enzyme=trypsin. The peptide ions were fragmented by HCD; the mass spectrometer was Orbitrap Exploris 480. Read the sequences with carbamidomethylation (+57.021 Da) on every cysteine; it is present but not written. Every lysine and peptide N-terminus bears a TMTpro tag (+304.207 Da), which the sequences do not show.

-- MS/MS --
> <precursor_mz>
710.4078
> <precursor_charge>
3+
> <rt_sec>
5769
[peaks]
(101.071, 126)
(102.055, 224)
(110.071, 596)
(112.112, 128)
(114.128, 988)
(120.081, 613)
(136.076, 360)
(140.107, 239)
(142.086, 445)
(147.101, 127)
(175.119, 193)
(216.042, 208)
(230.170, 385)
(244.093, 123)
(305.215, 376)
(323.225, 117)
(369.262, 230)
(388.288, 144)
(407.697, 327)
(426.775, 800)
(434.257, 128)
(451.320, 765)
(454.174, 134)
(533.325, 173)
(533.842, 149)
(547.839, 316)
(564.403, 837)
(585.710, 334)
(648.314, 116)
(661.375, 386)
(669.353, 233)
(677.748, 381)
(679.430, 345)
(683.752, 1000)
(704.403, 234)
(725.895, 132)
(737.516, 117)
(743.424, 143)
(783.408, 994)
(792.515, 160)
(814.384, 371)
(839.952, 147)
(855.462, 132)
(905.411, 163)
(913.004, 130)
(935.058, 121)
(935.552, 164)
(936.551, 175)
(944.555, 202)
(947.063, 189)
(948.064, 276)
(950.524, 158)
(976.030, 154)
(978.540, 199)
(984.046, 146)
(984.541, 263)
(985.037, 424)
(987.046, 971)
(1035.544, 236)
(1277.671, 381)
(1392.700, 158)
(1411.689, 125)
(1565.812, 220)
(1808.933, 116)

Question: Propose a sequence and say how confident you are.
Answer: KDLEY(ph)LDLK
Estimated confidence: 99%

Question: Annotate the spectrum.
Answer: 451.320 = y1 | 564.403 = y2 | 679.430 = y3 | 792.515 = y4 | 1035.544 = y5 | 1277.671 = y7 | 1392.700 = y8 | 737.516 = b1 | 369.262 = b1^2 | 426.775 = b2^2 | 547.839 = b4^2 | 669.353 = b5^2 | 725.895 = b6^2 | 1565.812 = b7 | 783.408 = b7^2 | 839.952 = b8^2 | 677.748 = precursor-H3PO4^3 | 704.403 = precursor-H2O^3 | 102.055 = imm. E | 136.076 = imm. Y | 216.042 = imm. Y(ph) | 305.215 = whole tag